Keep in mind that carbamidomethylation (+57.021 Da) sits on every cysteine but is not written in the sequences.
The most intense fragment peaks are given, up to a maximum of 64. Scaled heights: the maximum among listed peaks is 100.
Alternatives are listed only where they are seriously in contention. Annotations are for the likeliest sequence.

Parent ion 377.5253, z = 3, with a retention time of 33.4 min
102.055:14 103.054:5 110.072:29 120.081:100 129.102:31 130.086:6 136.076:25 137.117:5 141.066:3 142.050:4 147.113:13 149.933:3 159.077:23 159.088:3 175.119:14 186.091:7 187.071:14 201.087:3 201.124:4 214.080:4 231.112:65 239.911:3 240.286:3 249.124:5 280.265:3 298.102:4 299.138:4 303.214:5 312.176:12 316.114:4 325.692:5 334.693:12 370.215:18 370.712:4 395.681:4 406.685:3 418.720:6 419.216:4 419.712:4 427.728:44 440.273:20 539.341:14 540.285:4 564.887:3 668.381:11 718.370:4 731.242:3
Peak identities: 147.113 y1; 303.214 y2; 440.273 y3; 539.341 y4; 668.381 y5; 334.693 y5++; 370.215 y6++; 427.728 y7++; 129.102 y1-H2O; 130.086 y1-NH3; 325.692 y5-H2O++; 418.720 y7-H2O++; 419.216 y7-NH3++; 102.055 a1; 249.124 a2; 159.077 int(N(deam)A-CO); 187.071 int(N(deam)A); 201.087 int(AE); 298.102 int(N(deam)AE-H2O); 316.114 int(N(deam)AE); 110.072 imm(H); 120.081 imm(F)
Best match: EFN(deam)AEVHRK
Probability correct: 99%
Formula: C49H75N15O16
Calculated monoisotopic mass: 1129.5516 Da
Share of listed intensity explained: 66%
Bond coverage: 7 of 8
Measured neutral mass: 1129.554 Da
Order not fixed by the main ion series: E1-F2

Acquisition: The sample derives from Homo sapiens. Experimental condition: material: formalin-fixed paraffin-embedded tumor tissue; clinical group: diffuse large B-cell lymphoma; mixed: patient tumor and super-SILAC cell line standard; extract: tryptic peptides, strong anion exchange fractionation. The protein sample was treated with trypsin for digestion. Method used for fragmentation: HCD.